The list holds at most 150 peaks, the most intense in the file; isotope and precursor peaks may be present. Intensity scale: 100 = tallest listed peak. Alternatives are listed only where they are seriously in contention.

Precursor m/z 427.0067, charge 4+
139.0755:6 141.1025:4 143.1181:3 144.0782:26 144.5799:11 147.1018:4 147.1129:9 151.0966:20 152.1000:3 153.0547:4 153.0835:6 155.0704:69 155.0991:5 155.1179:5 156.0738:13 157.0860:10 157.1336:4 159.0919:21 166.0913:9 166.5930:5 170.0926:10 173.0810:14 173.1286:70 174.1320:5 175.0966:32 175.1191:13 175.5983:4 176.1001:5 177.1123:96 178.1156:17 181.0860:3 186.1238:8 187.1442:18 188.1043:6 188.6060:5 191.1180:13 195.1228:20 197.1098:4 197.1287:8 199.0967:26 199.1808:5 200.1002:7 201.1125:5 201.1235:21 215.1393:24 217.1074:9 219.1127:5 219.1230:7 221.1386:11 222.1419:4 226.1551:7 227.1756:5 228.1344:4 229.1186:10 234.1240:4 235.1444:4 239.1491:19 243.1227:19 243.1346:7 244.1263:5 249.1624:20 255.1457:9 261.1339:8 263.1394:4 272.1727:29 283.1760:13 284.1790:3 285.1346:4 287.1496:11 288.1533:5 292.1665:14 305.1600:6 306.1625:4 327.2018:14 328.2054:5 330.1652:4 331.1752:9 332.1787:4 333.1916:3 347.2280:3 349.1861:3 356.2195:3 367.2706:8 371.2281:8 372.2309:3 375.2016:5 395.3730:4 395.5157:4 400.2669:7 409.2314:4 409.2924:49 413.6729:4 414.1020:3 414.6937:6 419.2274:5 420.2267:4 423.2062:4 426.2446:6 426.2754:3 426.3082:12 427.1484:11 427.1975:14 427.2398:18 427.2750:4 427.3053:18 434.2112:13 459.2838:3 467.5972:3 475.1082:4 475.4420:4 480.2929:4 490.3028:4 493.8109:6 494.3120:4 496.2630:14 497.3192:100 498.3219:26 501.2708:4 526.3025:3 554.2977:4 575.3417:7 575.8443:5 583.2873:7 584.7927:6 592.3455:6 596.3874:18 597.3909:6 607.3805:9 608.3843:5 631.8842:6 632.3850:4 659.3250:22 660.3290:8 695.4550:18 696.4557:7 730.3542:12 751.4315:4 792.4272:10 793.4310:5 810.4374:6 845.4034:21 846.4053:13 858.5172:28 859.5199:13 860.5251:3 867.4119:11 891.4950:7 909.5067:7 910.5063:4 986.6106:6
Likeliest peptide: TVELLYKYVVPKPR 0.99
Chemical formula: C82H133N19O20 | Mass error: +0.2 ppm | Backbone bonds with an ion: 12 of 13 | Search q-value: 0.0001 | Species: Drosophila melanogaster | Measured neutral mass: 1703.998 Da
Fragment assignments: 497.3192 -> y4, 173.1286 -> a2, 272.1727 -> y2, 858.5172 -> y7, 498.3219 -> y4 isotope, 201.1235 -> b2, 249.1624 -> y4++, 695.4550 -> y6, 596.3874 -> y5, 859.5199 -> y7 isotope, 175.1191 -> y1, 255.1457 -> y2-NH3, 575.3417 -> y9++, 696.4557 -> y6 isotope, 400.2669 -> y3, 493.8109 -> y8++, 986.6106 -> y8, 631.8842 -> y10++, 597.3909 -> y5 isotope, 575.8443 -> y9++ isotope, 174.1320 -> a2 isotope, 494.3120 -> y8++ isotope, 632.3850 -> y10++ isotope, 490.3028 -> int. KYVV, 554.2977 -> int. YKYV, 330.1652 -> b3, 480.2929 -> y4-NH3, 860.5251 -> y7 2nd isotope, 459.2838 -> y11+++, 356.2195 -> int. ELL
Probably mixed in: LTSIHFYSWK (3+), giving 147.1129 -> y1, 215.1393 -> b2, 333.1916 -> y2, 420.2267 -> y3, 583.2873 -> y4, 730.3542 -> y5, 867.4119 -> y6

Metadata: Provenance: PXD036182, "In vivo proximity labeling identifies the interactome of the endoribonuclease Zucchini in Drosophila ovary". This one is from Drosophila melanogaster. Proteins were proteolysed with trypsin. Instrument: Orbitrap Eclipse, HCD.